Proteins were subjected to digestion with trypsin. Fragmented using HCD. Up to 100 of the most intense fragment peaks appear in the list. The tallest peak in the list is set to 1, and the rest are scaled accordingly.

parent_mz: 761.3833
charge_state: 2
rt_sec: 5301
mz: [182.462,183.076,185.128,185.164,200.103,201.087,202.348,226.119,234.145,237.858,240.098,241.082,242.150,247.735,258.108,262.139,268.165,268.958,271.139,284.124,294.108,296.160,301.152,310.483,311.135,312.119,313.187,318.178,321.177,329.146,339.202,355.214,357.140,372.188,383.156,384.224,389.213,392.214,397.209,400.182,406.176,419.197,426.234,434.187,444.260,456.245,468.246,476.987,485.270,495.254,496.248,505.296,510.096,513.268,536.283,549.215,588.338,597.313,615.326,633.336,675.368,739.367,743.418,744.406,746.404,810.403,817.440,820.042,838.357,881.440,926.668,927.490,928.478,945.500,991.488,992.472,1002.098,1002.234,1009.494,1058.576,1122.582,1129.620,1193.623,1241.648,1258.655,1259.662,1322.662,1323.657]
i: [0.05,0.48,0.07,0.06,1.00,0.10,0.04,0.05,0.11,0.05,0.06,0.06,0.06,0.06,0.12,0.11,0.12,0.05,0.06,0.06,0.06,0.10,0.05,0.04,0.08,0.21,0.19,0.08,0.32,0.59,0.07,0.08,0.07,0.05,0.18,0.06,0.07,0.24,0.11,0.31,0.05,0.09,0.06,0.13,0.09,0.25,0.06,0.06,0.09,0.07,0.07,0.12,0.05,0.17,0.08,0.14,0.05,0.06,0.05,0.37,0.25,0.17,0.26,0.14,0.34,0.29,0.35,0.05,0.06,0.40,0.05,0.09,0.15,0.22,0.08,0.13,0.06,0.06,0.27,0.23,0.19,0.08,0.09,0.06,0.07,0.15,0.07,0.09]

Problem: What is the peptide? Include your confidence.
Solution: AQEALQAASM(+15.99)LASSK
ID confidence: very strong

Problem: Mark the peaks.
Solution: {"b2": 200.103, "b3": 329.146, "b2-17": 183.076, "y9": 881.440, "y9-64": 817.440, "y8-64": 746.404, "y3": 321.177, "b4": 400.182, "y8": 810.403, "y10": 1009.494, "y7-64": 675.368, "y4": 392.214, "y10-64": 945.500, "b3-17": 312.119, "internal-ALQ": 313.187, "y11": 1122.582, "b4-17": 383.156, "y7": 739.367, "b5": 513.268, "y10-17": 992.472, "y5": 505.296, "internal-QE": 258.108, "y2": 234.145, "internal-EA": 201.087, "internal-ASM(+15.99)L": 419.197, "y13 isotope": 1323.657, "a5": 485.270, "y12": 1193.623, "y10-18": 991.488, "b3-18": 311.135, "y12-64": 1129.620, "y13": 1322.662, "b5-18": 495.254, "internal-AL": 185.128, "y12^2": 597.313, "internal-LQ": 242.150, "internal-QE-18": 240.098, "internal-ALQA": 384.224, "internal-QAA": 271.139, "a4": 372.188, "a3": 301.152, "y6-64": 588.338}

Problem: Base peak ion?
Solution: Peak m/z 200.103 -> b2: the first 2 residues (AQ), charge 1+.

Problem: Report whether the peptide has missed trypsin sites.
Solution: Missed sites: 0.

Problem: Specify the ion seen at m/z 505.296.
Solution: Identity of m/z 505.296: y5 - the last 5 residues (LASSK), charge 1+.